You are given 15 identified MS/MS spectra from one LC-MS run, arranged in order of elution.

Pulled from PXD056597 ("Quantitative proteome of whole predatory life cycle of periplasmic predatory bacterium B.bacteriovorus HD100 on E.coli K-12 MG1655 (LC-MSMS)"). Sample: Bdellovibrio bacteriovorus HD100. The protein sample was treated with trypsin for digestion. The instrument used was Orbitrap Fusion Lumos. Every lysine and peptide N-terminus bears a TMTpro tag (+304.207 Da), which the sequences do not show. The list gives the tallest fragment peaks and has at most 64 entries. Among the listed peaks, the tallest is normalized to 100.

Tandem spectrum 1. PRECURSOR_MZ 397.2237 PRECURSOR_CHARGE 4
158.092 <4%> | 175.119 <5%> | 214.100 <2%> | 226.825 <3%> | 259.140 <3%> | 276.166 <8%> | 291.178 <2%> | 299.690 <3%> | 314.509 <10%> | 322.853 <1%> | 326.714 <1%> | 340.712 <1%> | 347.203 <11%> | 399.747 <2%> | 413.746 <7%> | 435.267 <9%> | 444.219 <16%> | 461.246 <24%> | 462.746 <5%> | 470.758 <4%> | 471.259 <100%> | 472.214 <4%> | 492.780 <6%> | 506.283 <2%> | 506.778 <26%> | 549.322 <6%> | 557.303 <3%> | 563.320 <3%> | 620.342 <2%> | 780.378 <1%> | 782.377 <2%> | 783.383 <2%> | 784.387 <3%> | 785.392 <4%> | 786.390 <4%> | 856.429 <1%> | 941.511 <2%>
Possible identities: {"HRVEDALNATR": 0.99}
Cleavages seen: 8 of 10 | Neutral mass: 1584.866 Da
Peaks accounted for:
- y1-NH3, 158.092
- y1, 175.119
- y2-NH3, 259.140
- y2, 276.166
- b2-NH3²⁺, 291.178
- b2²⁺, 299.690
- b5³⁺, 314.509
- b3-NH3²⁺, 340.712
- y3, 347.203
- b4²⁺, 413.746
- y4-NH3, 444.219
- y4, 461.246
- b5-NH3²⁺, 462.746
- b5²⁺, 471.259
- b6²⁺, 506.778
- y5-NH3, 557.303
- b7²⁺, 563.320
- b8²⁺, 620.342
- b5, 941.511

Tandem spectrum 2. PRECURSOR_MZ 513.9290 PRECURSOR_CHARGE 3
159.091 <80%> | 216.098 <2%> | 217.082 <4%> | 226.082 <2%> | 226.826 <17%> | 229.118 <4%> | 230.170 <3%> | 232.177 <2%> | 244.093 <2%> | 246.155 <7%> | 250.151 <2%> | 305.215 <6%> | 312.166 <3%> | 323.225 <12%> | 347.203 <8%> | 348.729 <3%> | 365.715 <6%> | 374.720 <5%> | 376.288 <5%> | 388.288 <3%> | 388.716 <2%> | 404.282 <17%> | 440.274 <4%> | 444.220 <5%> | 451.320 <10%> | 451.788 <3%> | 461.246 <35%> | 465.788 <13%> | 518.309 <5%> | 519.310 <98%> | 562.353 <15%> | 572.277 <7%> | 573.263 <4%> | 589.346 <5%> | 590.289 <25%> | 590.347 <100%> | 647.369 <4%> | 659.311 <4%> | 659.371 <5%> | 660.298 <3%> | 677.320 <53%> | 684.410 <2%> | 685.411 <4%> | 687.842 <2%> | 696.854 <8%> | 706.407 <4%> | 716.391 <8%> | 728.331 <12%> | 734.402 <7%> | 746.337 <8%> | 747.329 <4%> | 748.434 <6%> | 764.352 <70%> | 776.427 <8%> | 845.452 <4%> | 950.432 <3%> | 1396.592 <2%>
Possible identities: {"VDAWSSENTAR": 0.99}
Cleavages seen: 9 of 10 | Neutral mass: 1538.765 Da
Peaks accounted for:
- immonium W, 159.091
- NT internal, 216.098
- SE internal, 217.082
- EN-H2O internal, 226.082
- EN internal, 244.093
- y2, 246.155
- whole tag, 305.215
- y3, 347.203
- a1, 376.288
- b1, 404.282
- y4-NH3, 444.220
- y4, 461.246
- b2, 519.310
- a3, 562.353
- y5-H2O, 572.277
- y5-NH3, 573.263
- y5, 590.289
- b3, 590.347
- y6-H2O, 659.311
- y6-NH3, 660.298
- y6, 677.320
- y7-H2O, 746.337
- y7-NH3, 747.329
- a4, 748.434
- y7, 764.352
- b4, 776.427
- b5-H2O, 845.452
- y8, 950.432

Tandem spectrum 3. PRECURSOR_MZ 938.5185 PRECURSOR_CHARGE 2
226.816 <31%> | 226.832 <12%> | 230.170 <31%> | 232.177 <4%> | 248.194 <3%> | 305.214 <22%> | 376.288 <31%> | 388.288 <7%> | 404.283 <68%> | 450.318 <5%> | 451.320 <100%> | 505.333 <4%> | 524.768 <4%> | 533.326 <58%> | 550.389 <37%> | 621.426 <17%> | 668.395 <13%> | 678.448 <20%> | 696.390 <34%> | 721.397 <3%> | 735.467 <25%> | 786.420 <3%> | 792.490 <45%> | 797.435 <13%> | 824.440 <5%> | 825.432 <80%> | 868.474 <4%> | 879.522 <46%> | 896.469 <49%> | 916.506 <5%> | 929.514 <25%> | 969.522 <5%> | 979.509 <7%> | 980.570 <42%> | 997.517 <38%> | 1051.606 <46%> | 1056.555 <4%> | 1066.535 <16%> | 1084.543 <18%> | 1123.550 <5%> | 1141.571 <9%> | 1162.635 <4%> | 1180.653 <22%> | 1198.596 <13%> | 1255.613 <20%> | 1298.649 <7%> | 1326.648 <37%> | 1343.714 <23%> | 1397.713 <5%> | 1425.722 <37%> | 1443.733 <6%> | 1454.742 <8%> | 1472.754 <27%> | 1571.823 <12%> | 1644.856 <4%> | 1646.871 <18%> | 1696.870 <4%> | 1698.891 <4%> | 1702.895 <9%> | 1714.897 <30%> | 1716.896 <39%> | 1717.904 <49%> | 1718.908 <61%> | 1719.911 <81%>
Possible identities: {"VEYEATSGGGAVK": 0.99}
Cleavages seen: 12 of 12 | Neutral mass: 1875.022 Da
Peaks accounted for:
- whole tag, 305.214
- a1, 376.288
- b1, 404.283
- y1, 451.320
- a2, 505.333
- b2, 533.326
- y2, 550.389
- y3, 621.426
- a3, 668.395
- y4, 678.448
- b3, 696.390
- y5, 735.467
- y6, 792.490
- a4, 797.435
- b4, 825.432
- a5, 868.474
- y7, 879.522
- b5, 896.469
- precursor-H2O²⁺, 929.514
- a6, 969.522
- b6-H2O, 979.509
- y8, 980.570
- b6, 997.517
- y9, 1051.606
- a7, 1056.555
- b7-H2O, 1066.535
- b7, 1084.543
- b8-H2O, 1123.550
- b8, 1141.571
- y10-H2O, 1162.635
- y10, 1180.653
- b9, 1198.596
- b10, 1255.613
- a11, 1298.649
- b11, 1326.648
- y11, 1343.714
- b12, 1425.722
- y12-H2O, 1454.742
- y12, 1472.754

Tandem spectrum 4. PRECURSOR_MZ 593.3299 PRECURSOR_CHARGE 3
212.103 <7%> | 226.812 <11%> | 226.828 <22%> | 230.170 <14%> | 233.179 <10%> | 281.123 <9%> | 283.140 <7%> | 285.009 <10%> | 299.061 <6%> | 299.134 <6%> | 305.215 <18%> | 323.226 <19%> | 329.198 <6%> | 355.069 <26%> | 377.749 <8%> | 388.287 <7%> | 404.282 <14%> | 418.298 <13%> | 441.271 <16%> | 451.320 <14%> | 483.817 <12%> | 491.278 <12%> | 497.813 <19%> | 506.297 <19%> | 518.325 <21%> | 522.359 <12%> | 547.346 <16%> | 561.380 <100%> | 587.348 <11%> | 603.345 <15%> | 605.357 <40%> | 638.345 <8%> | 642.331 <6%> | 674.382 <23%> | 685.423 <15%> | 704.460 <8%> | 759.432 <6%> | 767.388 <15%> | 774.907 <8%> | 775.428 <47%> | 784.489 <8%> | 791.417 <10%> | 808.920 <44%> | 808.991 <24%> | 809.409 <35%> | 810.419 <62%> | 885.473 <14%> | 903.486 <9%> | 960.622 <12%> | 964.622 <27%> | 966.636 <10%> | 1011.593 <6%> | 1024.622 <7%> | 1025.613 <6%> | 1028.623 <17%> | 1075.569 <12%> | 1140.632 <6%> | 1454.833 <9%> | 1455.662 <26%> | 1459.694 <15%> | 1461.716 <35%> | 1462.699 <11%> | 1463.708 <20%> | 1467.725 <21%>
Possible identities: {"VNSPGGSVTASEVIR with an M+1 precursor": 0.90}
Cleavages seen: 9 of 14 | Neutral mass: 1776.968 Da (M+1 peak)
Peaks accounted for:
- whole tag, 305.215
- b1, 404.282
- b2, 518.325
- b3-H2O, 587.348
- y5, 603.345
- b3, 605.357
- y6, 674.382
- b5, 759.432
- y7, 775.428
- b7-H2O, 885.473
- b7, 903.486
- y11, 1075.569

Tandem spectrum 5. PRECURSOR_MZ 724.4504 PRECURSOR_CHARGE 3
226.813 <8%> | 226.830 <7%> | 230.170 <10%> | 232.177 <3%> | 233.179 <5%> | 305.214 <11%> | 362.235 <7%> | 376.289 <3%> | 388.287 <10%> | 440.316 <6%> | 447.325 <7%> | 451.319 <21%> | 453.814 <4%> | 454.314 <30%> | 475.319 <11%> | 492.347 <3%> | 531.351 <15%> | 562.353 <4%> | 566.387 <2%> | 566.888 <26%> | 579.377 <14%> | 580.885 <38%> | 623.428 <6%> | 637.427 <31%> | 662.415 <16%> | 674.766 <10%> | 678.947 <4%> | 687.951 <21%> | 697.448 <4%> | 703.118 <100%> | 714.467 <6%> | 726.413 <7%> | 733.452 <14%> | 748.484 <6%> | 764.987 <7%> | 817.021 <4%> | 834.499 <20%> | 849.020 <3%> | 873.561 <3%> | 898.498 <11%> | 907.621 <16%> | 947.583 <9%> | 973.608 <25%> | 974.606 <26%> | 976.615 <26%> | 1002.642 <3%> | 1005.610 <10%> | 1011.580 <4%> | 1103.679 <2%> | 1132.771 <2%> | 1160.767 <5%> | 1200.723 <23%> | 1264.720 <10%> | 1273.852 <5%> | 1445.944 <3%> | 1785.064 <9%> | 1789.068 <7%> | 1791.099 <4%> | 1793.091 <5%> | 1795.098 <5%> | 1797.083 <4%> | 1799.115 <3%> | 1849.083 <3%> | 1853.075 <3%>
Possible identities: {"GIKPGVITAM(+15.99)QK": 0.99}
Cleavages seen: 10 of 11 | Neutral mass: 2170.329 Da
Peaks accounted for:
- whole tag, 305.214
- b1, 362.235
- a2, 447.325
- y1, 451.319
- b3²⁺, 454.314
- b2, 475.319
- b5²⁺, 531.351
- y2-NH3, 562.353
- y2, 579.377
- b6²⁺, 580.885
- b7²⁺, 637.427
- y3-CH4SO, 662.415
- b8-H2O²⁺, 678.947
- b8²⁺, 687.951
- precursor-CH4SO³⁺, 703.118
- b9-H2O²⁺, 714.467
- y3, 726.413
- y4-CH4SO, 733.452
- y10-CH4SO²⁺, 817.021
- y5-CH4SO, 834.499
- y10²⁺, 849.020
- y5, 898.498
- b3, 907.621
- y6-CH4SO, 947.583
- y6, 1011.580
- y8-CH4SO, 1103.679
- a6, 1132.771
- b6, 1160.767
- y9-CH4SO, 1200.723
- y9, 1264.720
- b7, 1273.852
- b9, 1445.944
- y11-NH3, 1793.091

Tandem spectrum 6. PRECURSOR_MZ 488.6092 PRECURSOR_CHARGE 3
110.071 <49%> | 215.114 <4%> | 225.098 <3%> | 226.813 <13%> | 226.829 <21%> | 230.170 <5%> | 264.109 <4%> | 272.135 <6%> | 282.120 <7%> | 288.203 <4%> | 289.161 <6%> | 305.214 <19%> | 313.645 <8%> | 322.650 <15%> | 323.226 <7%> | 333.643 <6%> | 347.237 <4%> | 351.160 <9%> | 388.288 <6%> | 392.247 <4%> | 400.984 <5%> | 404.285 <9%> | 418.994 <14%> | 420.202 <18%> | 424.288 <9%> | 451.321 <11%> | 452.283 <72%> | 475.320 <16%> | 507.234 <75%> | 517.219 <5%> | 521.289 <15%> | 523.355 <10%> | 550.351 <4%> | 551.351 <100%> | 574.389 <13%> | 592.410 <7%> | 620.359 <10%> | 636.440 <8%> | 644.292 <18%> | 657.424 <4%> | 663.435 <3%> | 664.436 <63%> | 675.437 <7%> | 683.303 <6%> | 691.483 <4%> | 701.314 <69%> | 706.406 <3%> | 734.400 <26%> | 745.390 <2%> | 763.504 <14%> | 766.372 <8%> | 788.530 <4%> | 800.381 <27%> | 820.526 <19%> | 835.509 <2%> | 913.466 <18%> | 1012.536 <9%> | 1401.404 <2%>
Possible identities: {"FVLVGHSMGGR": 0.99}
Cleavages seen: 8 of 10 | Neutral mass: 1462.806 Da
Peaks accounted for:
- immonium H, 110.071
- y2-NH3, 215.114
- HS internal, 225.098
- GHS-H2O internal, 264.109
- y3-NH3, 272.135
- GHS internal, 282.120
- y3, 289.161
- whole tag, 305.214
- y6-H2O²⁺, 313.645
- y6²⁺, 322.650
- y7²⁺, 351.160
- y4, 420.202
- a1, 424.288
- b1, 452.283
- y5, 507.234
- a2, 523.355
- b2, 551.351
- a3, 636.440
- y6, 644.292
- b3, 664.436
- y7-H2O, 683.303
- y7, 701.314
- b4, 763.504
- y8, 800.381
- b5, 820.526
- y9, 913.466
- y10, 1012.536

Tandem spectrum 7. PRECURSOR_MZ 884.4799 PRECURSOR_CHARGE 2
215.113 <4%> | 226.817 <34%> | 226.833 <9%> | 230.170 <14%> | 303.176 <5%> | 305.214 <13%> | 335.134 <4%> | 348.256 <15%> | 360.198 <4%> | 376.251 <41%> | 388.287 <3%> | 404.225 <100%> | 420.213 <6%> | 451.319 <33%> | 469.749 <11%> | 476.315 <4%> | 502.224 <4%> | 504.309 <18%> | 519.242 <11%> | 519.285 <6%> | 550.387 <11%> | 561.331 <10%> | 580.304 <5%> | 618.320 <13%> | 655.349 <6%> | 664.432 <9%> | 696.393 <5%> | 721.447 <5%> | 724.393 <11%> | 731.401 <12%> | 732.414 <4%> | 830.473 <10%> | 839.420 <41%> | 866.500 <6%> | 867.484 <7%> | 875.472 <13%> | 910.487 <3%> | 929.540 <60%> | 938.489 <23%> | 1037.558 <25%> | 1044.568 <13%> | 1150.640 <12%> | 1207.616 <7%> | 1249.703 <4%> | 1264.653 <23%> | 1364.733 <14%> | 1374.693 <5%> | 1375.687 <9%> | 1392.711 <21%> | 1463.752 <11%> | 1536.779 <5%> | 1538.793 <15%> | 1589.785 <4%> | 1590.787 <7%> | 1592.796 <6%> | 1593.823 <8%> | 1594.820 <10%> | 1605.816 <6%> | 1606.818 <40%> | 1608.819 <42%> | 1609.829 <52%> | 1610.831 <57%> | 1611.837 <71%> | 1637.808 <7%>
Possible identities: {"AQGYDVVIVDTAGR": 0.99}
Cleavages seen: 11 of 13 | Neutral mass: 1766.945 Da
Peaks accounted for:
- y2-NH3, 215.113
- y3, 303.176
- whole tag, 305.214
- a1, 348.256
- b1, 376.251
- y4, 404.225
- a2, 476.315
- y5-NH3, 502.224
- b2, 504.309
- b3, 561.331
- y6, 618.320
- b4, 724.393
- y7, 731.401
- y8, 830.473
- b5, 839.420
- precursor-H2O²⁺, 875.472
- y9, 929.540
- b6, 938.489
- b7, 1037.558
- y10, 1044.568
- b8, 1150.640
- b9, 1249.703
- y12, 1264.653
- b10, 1364.733
- y13-H2O, 1374.693
- y13-NH3, 1375.687
- y13, 1392.711

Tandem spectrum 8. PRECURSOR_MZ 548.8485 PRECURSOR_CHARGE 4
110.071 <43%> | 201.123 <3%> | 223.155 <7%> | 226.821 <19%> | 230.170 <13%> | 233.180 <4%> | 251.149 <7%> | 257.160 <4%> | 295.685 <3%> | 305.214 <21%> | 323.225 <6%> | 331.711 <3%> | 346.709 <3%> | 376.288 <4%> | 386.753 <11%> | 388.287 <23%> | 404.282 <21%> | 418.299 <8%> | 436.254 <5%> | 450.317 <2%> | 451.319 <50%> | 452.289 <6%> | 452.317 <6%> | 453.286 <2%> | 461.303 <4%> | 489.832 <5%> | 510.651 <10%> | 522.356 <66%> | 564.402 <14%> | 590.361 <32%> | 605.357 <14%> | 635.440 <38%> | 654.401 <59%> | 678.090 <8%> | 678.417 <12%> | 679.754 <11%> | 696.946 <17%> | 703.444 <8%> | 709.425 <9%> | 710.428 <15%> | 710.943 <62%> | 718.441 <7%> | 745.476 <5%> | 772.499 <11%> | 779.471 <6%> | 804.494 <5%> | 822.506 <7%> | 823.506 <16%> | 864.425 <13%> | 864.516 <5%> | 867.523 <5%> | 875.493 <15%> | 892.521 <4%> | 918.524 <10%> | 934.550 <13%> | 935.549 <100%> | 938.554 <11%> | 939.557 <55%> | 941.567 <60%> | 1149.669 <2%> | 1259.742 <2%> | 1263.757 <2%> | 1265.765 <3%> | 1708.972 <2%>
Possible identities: {"VWIGDKLHLAK": 0.99}
Cleavages seen: 9 of 10 | Neutral mass: 2191.365 Da
Peaks accounted for:
- immonium H, 110.071
- LH-CO internal, 223.155
- LH internal, 251.149
- whole tag, 305.214
- a1, 376.288
- y4²⁺, 386.753
- b1, 404.282
- y1, 451.319
- y2, 522.356
- b2, 590.361
- GDK internal, 605.357
- y3, 635.440
- b6²⁺, 654.401
- b3, 703.444
- b7²⁺, 710.943
- IGDK internal, 718.441
- y8²⁺, 745.476
- y4, 772.499
- b8²⁺, 779.471
- b5, 875.493

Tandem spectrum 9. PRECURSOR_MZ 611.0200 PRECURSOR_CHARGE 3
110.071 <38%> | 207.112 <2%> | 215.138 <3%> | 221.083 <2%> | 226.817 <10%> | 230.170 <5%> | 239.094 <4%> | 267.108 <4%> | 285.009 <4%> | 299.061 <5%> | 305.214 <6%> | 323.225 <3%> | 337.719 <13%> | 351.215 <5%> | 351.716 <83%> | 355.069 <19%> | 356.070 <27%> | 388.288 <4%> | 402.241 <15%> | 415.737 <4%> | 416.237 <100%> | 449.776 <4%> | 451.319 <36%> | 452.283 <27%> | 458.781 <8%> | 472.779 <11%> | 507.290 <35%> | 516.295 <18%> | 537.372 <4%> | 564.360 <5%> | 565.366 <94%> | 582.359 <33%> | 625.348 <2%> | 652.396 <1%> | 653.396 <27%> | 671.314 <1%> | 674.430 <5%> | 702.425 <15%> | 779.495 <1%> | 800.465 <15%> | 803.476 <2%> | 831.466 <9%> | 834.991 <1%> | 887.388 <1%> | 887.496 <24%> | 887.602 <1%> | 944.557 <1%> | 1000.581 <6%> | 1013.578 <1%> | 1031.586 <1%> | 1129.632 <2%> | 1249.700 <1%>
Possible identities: {"FLHEISFAMK": 0.99}
Cleavages seen: 9 of 9 | Neutral mass: 1830.038 Da
Peaks accounted for:
- immonium H, 110.071
- HE internal, 267.108
- whole tag, 305.214
- b3²⁺, 351.716
- b4²⁺, 416.237
- y1, 451.319
- b1, 452.283
- b5²⁺, 472.779
- b6-H2O²⁺, 507.290
- b6²⁺, 516.295
- a2, 537.372
- b2, 565.366
- y2, 582.359
- b8²⁺, 625.348
- y3, 653.396
- a3, 674.430
- b3, 702.425
- y4, 800.465
- a4, 803.476
- b4, 831.466
- y5, 887.496
- b5, 944.557
- y6, 1000.581
- b6-H2O, 1013.578
- b6, 1031.586
- y7, 1129.632

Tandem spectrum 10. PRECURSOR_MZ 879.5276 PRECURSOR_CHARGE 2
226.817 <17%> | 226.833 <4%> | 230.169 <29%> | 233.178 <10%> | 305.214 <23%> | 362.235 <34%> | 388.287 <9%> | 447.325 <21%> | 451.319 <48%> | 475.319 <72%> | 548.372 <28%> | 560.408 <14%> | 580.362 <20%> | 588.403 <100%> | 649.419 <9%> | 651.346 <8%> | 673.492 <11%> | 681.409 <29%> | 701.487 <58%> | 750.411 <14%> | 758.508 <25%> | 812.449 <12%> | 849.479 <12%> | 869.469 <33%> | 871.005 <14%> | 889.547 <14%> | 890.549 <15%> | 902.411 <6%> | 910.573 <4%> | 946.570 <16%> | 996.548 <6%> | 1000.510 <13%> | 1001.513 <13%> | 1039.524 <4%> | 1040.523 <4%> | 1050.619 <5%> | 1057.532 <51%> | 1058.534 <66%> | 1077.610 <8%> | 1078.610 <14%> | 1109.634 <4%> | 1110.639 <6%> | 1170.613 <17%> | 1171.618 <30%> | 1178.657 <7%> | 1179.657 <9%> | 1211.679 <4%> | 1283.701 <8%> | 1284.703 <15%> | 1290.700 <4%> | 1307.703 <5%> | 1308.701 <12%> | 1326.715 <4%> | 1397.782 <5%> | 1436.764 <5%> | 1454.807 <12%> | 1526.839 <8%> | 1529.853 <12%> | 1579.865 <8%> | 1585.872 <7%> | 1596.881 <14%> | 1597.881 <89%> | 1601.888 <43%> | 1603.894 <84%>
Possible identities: {"TNMVVFLTPK": 0.90}
Cleavages seen: 7 of 9 | Neutral mass: 1757.041 Da
Peaks accounted for:
- whole tag, 305.214
- y1, 451.319
- y2, 548.372
- y3, 649.419
- b3, 651.346
- b4, 750.411
- b5, 849.479
- precursor-NH3²⁺, 871.005
- b6, 996.548
- b7, 1109.634
- b9-NH3, 1290.700

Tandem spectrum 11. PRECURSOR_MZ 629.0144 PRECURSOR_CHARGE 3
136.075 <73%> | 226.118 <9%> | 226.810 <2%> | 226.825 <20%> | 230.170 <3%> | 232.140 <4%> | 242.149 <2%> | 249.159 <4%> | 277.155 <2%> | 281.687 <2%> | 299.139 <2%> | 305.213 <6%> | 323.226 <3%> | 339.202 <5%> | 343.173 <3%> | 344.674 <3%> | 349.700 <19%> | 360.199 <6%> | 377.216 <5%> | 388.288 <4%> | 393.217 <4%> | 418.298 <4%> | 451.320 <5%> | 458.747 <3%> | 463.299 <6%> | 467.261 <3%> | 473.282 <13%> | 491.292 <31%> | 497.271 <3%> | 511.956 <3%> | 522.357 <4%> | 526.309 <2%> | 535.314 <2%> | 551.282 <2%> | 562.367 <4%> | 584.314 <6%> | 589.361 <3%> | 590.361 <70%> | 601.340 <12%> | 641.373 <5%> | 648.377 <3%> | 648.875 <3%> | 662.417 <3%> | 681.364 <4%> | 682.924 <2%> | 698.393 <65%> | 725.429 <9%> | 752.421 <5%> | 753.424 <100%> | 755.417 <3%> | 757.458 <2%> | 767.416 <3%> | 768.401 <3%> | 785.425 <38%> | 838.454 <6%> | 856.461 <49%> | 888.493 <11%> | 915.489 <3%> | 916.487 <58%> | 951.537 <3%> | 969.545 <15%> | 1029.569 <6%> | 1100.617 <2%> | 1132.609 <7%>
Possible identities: {"WVYYLASPQLQGR": 0.99}
Cleavages seen: 11 of 12 | Neutral mass: 1884.021 Da
Peaks accounted for:
- immonium Y, 136.075
- PQ internal, 226.118
- y2, 232.140
- QL internal, 242.149
- YL-CO internal, 249.159
- YL internal, 277.155
- whole tag, 305.213
- PQL internal, 339.202
- y3-NH3, 343.173
- y6²⁺, 349.700
- y3, 360.199
- y7²⁺, 393.217
- a1, 463.299
- PQLQ internal, 467.261
- y4, 473.282
- b1, 491.292
- a2, 562.367
- y5-NH3, 584.314
- b2, 590.361
- y5, 601.340
- y6-NH3, 681.364
- y6, 698.393
- a3, 725.429
- b3, 753.424
- y7-H2O, 767.416
- y7-NH3, 768.401
- y7, 785.425
- y8-H2O, 838.454
- y8, 856.461
- a4, 888.493
- b4, 916.487
- y9-H2O, 951.537
- y9, 969.545
- b5, 1029.569
- b6, 1100.617
- y10, 1132.609

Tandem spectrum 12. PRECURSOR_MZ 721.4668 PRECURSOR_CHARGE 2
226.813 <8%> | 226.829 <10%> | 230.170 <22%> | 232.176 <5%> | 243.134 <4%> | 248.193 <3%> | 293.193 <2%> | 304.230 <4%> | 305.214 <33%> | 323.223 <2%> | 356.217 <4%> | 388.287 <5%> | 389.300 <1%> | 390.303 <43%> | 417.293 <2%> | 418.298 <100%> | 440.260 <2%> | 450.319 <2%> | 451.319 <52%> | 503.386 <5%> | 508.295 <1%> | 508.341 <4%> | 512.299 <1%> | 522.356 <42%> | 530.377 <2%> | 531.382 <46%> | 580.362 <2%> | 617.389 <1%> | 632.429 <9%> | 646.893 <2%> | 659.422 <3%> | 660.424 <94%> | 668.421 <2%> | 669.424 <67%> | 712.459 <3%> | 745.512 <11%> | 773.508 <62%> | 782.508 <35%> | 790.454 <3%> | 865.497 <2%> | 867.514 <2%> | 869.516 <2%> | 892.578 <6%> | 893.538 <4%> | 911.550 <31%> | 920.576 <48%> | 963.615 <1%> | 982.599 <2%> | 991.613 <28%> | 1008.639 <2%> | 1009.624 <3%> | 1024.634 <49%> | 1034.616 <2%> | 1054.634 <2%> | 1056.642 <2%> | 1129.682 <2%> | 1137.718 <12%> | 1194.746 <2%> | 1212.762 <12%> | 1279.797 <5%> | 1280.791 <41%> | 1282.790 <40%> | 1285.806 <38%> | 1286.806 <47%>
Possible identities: {"IIEIFAK": 0.99}
Cleavages seen: 6 of 6 | Neutral mass: 1440.919 Da
Peaks accounted for:
- IE internal, 243.134
- whole tag, 305.214
- IEI internal, 356.217
- a1, 390.303
- b1, 418.298
- y1, 451.319
- a2, 503.386
- y2, 522.356
- b2, 531.382
- a3, 632.429
- b3, 660.424
- y3, 669.424
- precursor-H2O²⁺, 712.459
- a4, 745.512
- b4, 773.508
- y4, 782.508
- a5, 892.578
- y5-H2O, 893.538
- y5, 911.550
- b5, 920.576
- a6, 963.615
- b6, 991.613
- y6, 1024.634

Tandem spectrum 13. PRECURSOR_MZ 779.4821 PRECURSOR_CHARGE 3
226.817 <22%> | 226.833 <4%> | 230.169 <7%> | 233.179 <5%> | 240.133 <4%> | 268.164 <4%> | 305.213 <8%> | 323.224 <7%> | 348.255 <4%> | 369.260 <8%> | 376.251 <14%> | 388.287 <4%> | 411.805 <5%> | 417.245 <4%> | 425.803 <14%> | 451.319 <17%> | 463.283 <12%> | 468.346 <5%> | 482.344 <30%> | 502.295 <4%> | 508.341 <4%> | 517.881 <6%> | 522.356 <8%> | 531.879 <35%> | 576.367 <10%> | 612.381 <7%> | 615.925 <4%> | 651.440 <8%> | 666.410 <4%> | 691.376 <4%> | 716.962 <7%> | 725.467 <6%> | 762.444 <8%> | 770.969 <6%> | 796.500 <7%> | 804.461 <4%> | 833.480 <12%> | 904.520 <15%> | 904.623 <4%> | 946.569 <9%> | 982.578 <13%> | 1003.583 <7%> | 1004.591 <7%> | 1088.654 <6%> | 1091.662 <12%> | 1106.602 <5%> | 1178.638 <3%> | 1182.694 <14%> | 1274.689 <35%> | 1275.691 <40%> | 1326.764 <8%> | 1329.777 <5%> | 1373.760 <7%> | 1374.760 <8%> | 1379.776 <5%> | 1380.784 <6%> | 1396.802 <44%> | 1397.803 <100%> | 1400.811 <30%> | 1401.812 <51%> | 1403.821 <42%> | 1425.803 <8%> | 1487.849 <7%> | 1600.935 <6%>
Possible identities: {"KIIVPAAMPYILSGVR": 0.90}
Cleavages seen: 7 of 15 | Neutral mass: 2335.424 Da
Peaks accounted for:
- PAA internal, 240.133
- VPA internal, 268.164
- whole tag, 305.213
- b1²⁺, 369.260
- b2²⁺, 425.803
- b3²⁺, 482.344
- b4²⁺, 531.879
- b6²⁺, 615.925
- b7²⁺, 651.440
- b8²⁺, 716.962
- y8, 904.520
- y10, 1106.602
- y12, 1274.689
- y12 isotope, 1275.691
- y13, 1373.760
- y13 isotope, 1374.760

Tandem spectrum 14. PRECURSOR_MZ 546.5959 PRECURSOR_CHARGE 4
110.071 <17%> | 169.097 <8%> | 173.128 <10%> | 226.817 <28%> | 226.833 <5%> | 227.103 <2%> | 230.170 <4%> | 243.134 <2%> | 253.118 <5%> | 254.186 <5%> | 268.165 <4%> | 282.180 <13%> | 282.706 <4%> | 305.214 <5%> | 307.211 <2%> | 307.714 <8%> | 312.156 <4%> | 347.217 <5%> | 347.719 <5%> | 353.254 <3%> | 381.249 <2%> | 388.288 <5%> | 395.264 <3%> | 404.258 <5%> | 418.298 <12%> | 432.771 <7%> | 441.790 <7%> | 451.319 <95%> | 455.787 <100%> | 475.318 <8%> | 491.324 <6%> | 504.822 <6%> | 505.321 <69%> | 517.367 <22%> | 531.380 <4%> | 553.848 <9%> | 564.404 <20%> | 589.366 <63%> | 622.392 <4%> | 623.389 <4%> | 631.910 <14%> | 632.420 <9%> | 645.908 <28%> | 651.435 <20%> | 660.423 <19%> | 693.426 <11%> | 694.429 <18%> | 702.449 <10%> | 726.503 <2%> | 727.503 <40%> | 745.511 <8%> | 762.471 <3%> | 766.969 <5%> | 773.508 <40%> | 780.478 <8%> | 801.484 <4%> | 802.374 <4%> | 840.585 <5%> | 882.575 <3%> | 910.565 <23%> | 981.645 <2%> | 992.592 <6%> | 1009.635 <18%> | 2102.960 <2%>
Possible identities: {"IIEIHVPAILESLK": 0.99}
Cleavages seen: 13 of 13 | Neutral mass: 2182.354 Da
Peaks accounted for:
- immonium H, 110.071
- PA internal, 169.097
- IE internal, 243.134
- VPA internal, 268.165
- PAI internal, 282.180
- y2²⁺, 282.706
- whole tag, 305.214
- VPAI internal, 381.249
- PAIL internal, 395.264
- b1, 418.298
- y1, 451.319
- b5²⁺, 455.787
- b6²⁺, 505.321
- b2, 531.380
- b7²⁺, 553.848
- y2, 564.404
- b8²⁺, 589.366
- b9²⁺, 645.908
- y3, 651.435
- b3, 660.423
- b10²⁺, 702.449
- a4, 745.511
- y11²⁺, 762.471
- b11²⁺, 766.969
- b4, 773.508
- y4, 780.478
- b12-H2O²⁺, 801.484
- a5, 882.575
- b5, 910.565
- a6, 981.645
- b6, 1009.635

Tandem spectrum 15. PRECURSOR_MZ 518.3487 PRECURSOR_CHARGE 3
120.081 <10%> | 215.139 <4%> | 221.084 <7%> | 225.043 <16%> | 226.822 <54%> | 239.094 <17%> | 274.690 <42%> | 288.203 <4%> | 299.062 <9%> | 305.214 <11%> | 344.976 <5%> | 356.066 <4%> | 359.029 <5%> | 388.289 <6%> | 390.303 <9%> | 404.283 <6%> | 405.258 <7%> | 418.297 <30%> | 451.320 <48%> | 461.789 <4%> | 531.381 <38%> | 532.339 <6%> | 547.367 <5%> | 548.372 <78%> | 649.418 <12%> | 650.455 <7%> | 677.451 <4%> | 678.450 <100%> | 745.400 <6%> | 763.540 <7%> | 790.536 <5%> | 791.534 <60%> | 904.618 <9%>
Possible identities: {"ILFLLTPK": 0.99}
Cleavages seen: 7 of 7 | Neutral mass: 1552.024 Da
Peaks accounted for:
- immonium F, 120.081
- LT internal, 215.139
- y2²⁺, 274.690
- whole tag, 305.214
- a1, 390.303
- b1, 418.297
- y1, 451.320
- b2, 531.381
- y2, 548.372
- y3, 649.418
- a3, 650.455
- b3, 678.450
- a4, 763.540
- b4, 791.534
- b5, 904.618